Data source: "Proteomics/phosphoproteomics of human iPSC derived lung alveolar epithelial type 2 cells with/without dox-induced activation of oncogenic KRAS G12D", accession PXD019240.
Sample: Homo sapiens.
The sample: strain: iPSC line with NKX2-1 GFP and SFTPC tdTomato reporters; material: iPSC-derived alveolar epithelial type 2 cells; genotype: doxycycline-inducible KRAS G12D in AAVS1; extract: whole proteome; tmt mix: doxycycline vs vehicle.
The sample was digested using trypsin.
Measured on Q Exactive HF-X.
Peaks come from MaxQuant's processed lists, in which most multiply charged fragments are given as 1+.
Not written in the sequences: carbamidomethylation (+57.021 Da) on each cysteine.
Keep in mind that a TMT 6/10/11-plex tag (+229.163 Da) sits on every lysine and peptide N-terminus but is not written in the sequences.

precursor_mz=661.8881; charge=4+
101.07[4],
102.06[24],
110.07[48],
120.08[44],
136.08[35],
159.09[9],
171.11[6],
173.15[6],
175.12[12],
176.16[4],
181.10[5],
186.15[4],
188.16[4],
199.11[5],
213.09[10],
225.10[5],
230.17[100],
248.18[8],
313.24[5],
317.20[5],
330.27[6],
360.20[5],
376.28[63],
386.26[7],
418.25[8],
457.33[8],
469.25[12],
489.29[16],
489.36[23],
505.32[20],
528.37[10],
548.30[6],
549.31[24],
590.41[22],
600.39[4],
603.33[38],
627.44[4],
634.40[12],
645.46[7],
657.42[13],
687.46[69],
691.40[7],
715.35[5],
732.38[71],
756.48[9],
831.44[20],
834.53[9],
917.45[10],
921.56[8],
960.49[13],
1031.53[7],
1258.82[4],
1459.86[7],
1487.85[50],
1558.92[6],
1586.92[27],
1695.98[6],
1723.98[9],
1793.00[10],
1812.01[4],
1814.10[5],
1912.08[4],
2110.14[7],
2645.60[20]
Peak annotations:
* 376.28 = y1
* 489.36 = y2
* 590.41 = y3
* 687.46 = y4
* 834.53 = y5
* 921.56 = y6
* 1814.10 = y12
* 317.20 = b1
* 418.25 = b2
* 489.29 = b3
* 603.33 = b4
* 732.38 = b5
* 831.44 = b6
* 960.49 = b7
* 1031.53 = b8
* 1487.85 = b10
* 1586.92 = b11
* 1723.98 = b12
* 715.35 = b5-NH3
* 1793.00 = b13-H2O
* 1459.86 = a10
* 1558.92 = a11
* 1695.98 = a12
* 171.11 = int AV
* 181.10 = int PT-H2O
* 199.11 = int PT
* 225.10 = int HS
* 457.33 = int VK
* 528.37 = int AVK
* 627.44 = int AVKV
* 657.42 = int EAVK
* 102.06 = E immonium
* 110.07 = H immonium
* 120.08 = F immonium
* 230.17 = tag ion
Best match: STANEVEAVKVHSFPTLK (high, 99%)
Mods: only the fixed ones | Molecular formula: C111[13C]12H201N26[15N]3O34 | Monoisotopic mass: 2643.5204 Da | Explained intensity: 74% | Bond coverage: 16 of 17 | Protein match: Protein disulfide-isomerase (P4HB, P07237) | Species: Homo sapiens | Measured neutral mass: 2643.523 Da